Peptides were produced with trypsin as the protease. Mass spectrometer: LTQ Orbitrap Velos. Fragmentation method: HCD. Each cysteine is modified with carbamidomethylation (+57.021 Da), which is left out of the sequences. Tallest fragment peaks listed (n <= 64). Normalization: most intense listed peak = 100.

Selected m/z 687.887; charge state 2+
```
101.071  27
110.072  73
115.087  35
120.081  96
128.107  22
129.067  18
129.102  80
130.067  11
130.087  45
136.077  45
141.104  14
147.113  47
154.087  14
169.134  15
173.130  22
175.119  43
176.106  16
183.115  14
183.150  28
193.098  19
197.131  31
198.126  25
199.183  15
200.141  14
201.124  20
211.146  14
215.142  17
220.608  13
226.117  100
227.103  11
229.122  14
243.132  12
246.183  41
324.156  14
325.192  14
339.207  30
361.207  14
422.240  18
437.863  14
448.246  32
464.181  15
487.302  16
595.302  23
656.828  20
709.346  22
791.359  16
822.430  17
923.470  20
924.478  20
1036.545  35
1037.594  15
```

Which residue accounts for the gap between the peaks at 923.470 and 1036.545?
The step is 113.075; leucine or isoleucine (L/I) has residue mass 113.084 and matches it.

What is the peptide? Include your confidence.
IPQLTLNFSDVK [99%]

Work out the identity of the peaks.
120.081	imm. F
129.102	y1-H2O
147.113	y1
130.087	y1-NH3
246.183	y2
1036.545	y9
448.246	y4
339.207	b3
183.150	a2
101.071	imm. Q
595.302	y5
709.346	y6
924.478	y8 13C
923.470	y8
822.430	y7
464.181	NFSD internal
211.146	b2
361.207	y3